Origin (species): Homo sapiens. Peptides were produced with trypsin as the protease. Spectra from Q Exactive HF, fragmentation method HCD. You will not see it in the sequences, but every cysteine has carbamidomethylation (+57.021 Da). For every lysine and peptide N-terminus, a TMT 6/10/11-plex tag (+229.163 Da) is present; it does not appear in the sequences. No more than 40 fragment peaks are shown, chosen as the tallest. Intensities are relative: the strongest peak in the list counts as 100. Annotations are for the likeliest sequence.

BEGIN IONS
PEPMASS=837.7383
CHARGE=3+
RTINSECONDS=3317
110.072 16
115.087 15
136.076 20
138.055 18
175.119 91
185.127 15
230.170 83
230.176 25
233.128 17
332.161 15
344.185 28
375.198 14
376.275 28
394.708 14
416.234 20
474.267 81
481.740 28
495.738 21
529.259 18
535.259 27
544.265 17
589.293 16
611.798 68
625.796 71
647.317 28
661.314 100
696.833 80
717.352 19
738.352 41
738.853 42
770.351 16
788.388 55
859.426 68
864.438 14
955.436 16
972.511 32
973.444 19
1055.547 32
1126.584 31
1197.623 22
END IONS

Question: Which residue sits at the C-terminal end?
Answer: R, arginine.

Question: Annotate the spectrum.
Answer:
- 175.119: y1 +R
- 375.198: y3 +AQ(deam)
- 474.267: y4 +V
- 589.293: y5 +D
- 717.352: y6 +Q
- 788.388: y7 +A
- 859.426: y8 +A
- 972.511: y9 +L
- 416.234: b2 +AD
- 344.185: b4 2+ +RD
- 495.738: b7 2+ +ESS
- 544.265: b8 2+ +P
- 625.796: b9 2+ +Y
- 661.314: b10 2+ +A
- 696.833: b11 2+ +A
- 770.351: b12 2+ +M(ox)
- 1055.547: y10-CH4SO
- 1126.584: y11-CH4SO
- 1197.623: y12-CH4SO
- 973.444: b7-NH3
- 535.259: b8-H2O 2+
- 185.127: internal-LA
- 332.161: internal-PYA
- 136.076: imm(Y)
- 230.170: whole tag

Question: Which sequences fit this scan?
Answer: {"ADRDESSPYAAM(ox)LAAQDVAQ(deam)R": "secure"}

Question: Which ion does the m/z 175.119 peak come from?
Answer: m/z 175.119 is due to y1, that is, the last residue (R), charge 1+.

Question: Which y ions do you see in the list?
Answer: y1, y3, y4, y5, y6, y7, y8 and y9.

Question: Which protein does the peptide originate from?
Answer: Small ribosomal subunit protein uS11 (RPS14, P62263), residues 64 to 84.

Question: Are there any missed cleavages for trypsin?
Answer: The peptide has 1, after R3.